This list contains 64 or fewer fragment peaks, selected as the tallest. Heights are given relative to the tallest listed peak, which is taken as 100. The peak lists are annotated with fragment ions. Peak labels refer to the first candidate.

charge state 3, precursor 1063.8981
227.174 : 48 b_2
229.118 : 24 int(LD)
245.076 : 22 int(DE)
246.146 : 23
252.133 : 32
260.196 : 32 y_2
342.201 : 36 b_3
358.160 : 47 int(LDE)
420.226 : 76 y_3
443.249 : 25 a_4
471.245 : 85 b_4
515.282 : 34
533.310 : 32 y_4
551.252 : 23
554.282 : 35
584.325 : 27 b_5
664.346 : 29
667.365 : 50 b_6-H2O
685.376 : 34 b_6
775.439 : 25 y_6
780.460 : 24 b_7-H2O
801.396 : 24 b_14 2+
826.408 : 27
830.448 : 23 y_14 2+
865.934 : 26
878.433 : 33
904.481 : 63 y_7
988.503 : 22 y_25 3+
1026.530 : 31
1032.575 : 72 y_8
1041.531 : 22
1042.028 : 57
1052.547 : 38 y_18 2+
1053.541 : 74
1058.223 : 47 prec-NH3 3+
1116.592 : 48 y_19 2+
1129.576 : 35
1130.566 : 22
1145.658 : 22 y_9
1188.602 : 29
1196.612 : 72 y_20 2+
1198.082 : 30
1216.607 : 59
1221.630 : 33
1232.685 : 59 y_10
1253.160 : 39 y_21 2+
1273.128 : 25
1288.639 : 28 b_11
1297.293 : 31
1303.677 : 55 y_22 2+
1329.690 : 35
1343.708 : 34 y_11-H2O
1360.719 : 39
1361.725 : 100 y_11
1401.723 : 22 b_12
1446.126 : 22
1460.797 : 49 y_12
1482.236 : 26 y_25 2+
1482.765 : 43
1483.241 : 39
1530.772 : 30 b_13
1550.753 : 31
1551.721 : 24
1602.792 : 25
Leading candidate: ILDELTLC(+57.02)KSDLEAQVESLKEELLC(+57.02)LK (0.50); or ILDELTLC(+57.02)KSDLEAQVESLKEELIC(+57.02)LK (0.50)
Precursor neutral mass: 3188.672 Da

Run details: The study covers Homo sapiens and Mus musculus. The peptides come from proteins digested with trypsin. The measurements were made on Q Exactive.